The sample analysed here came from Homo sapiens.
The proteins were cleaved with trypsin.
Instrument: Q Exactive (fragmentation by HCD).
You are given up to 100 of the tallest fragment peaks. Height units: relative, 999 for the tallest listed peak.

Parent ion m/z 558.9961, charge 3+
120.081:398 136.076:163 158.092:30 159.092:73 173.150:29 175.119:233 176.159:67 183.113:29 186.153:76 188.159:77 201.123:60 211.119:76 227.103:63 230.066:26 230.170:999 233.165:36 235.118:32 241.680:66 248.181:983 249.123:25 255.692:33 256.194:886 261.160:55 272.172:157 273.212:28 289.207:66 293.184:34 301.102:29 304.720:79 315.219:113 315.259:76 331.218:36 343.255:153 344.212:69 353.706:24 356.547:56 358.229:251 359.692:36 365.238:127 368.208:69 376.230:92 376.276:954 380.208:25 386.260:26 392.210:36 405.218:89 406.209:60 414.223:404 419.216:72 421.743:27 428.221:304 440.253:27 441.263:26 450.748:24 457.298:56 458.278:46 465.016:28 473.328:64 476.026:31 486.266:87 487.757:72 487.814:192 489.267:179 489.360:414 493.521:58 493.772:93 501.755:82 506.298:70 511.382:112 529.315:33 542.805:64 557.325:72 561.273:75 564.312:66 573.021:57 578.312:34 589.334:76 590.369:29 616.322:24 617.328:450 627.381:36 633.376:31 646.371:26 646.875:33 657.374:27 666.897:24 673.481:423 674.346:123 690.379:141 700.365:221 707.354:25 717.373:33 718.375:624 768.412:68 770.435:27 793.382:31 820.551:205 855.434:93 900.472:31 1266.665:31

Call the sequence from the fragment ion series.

In neutral form, the 3+ precursor at m/z 558.9961 has a mass of 1673.966 Da.

Reading from the C-terminal end, the y series starts at water plus a proton (19.018):
y1 376.276: +357.258 = K(+229.16)
y2 489.360: +113.084 = L/I
y4 673.481: +184.121 = possibly A + L/I (order not shown)
y5 820.551: +147.070 = F
Delta (MH+ - last y): 854.42 = unidentified residues

Here is the b series, read from the N-terminus and starting from a proton (1.007):
b1 358.229: +357.222 = Q with the terminal +229.16
b2 489.267: +131.038 = M
b3 617.328: +128.061 = Q
b4 718.375: +101.047 = T
b5 855.434: +137.059 = H

That gives [+229.1629]-QMQTHF<gap 184.121>LK[+229.1629]; these steps do not settle the rest. Any L could be I.

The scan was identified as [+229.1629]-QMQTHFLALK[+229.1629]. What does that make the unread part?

184.121 Da is LA, whose residues add up to 184.121.
Total: 1673.969 Da calculated, 1673.966 Da from the precursor.

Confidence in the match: confident
Fragment annotation: 230.170 -> cleaved tag, 376.276 -> y1, 718.375 -> b4, 617.328 -> b3, 673.481 -> y4, 489.360 -> y2, 120.081 -> F immonium, 428.221 -> b5^2, 358.229 -> b1, 700.365 -> b4-H2O, 820.551 -> y5, 489.267 -> b2, 690.379 -> a4, 855.434 -> b5, 501.755 -> b6^2, 589.334 -> a3, 419.216 -> b5-H2O^2